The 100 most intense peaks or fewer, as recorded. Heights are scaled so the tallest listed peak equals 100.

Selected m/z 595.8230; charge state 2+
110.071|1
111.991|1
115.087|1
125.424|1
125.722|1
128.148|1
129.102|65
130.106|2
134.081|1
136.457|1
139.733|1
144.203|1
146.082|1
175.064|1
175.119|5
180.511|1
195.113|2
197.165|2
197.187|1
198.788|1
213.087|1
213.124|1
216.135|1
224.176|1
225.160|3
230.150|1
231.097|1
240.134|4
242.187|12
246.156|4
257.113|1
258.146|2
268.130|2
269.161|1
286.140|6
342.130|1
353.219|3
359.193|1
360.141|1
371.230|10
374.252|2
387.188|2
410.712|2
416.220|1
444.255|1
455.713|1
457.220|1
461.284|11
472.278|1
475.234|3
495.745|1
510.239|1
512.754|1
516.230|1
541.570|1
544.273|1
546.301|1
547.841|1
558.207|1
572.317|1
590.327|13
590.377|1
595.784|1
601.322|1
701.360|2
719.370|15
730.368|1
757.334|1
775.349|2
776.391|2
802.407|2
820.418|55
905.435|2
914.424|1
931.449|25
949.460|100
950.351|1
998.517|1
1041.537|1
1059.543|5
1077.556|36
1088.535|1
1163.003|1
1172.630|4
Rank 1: LKETEESKAR
Confidence: high, 99%
Elemental formula: C49H87N15O19
Theoretical neutral mass: 1189.6303 Da
Precursor error: +1.0 ppm
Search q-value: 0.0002
Measured neutral mass: 1189.631 Da
Peptide ends: one end was not made by the enzyme
Order not shown by the fragments: none
Peak identities:
y1 175.119
int. ET-H2O 213.087
int. SK 216.135
b2-H2O 224.176
b2-NH3 225.160
int. KE-CO 230.150
int. ET 231.097
int. KE-H2O 240.134
b2 242.187
y2 246.156
int. KE 258.146
int. ETE-H2O 342.130
b3-H2O 353.219
int. KET 359.193
int. ETE 360.141
b3 371.230
y3 374.252
y7²⁺ 410.712
y4-NH3 444.255
y4 461.284
b4 472.278
y8²⁺ 475.234
y5-H2O 572.317
y5 590.327
b5 601.322
y6-H2O 701.360
y6 719.370
b6 730.368
y7-H2O 802.407
y7 820.418
y8-H2O 931.449
y8 949.460
b9-H2O 998.517
y9-H2O 1059.543
y9 1077.556

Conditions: The sample material stems from Caenorhabditis elegans. The study asks whether the disordered C-terminal domain of the synaptonemal complex protein SYP-4 carries phosphorylation sites that regulate meiotic crossovers in C. elegans. HA-tagged SYP-4 was immunoprecipitated from meiotic nuclei of synchronised young adults (three biological replicates; two trypsin-digested, one chymotrypsin-digested) and analysed for phosphosites. There are no treatment or genotype comparisons. Conditions of this sample: strain: syp-4::ha(ie29); gfp::cosa-1(meIs8); genotype: HA-tagged SYP-4, GFP-tagged COSA-1; material: meiotic nuclei from germline; time: young adult (48 hours after L1); medium: peptone-enriched nematode growth medium with E. coli OP50; treatment: bait: anti-HA antibody (SYP-4::HA); extract: anti-HA immunoprecipitation, in-gel digestion. Protein digestion was performed with chymotrypsin.